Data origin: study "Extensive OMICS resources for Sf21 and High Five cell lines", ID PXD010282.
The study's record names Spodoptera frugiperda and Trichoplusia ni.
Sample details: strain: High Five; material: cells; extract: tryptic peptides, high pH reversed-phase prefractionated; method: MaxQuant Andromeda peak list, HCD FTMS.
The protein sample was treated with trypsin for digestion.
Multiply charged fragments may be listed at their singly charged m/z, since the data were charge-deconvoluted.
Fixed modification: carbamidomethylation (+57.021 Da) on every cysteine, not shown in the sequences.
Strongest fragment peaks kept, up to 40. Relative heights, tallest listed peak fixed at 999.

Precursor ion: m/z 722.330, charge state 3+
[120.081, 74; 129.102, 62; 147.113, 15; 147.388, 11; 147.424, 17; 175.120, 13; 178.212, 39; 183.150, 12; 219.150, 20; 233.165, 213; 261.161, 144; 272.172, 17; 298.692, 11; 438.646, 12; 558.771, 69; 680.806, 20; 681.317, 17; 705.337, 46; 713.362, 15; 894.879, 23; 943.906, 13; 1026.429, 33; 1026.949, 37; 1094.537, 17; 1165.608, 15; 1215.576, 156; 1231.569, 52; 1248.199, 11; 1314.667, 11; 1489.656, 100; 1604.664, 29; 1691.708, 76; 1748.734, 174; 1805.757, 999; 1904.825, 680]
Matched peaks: 175.120 -> y1 | 272.172 -> y2 | 558.771 -> y10++ | 1231.569 -> y11 | 680.806 -> y12++ | 1489.656 -> y13 | 1604.664 -> y14 | 1691.708 -> y15 | 1748.734 -> y16 | 1805.757 -> y17 | 1904.825 -> y18 | 261.161 -> b2 | 894.879 -> y17-NH3++ | 943.906 -> y18-H2O++ | 233.165 -> a2 | 120.081 -> imm(F)
Suggested sequence: LFVGGSDEEDENRSESAAPR
Confidence: very strong, 99%
Formula: C88H137N27O37
Theoretical neutral mass: 2163.9669 Da
Intensity explained: 83%
Measured neutral mass: 2163.968 Da
Residues whose order the peaks leave open: L1-F2, E11-A18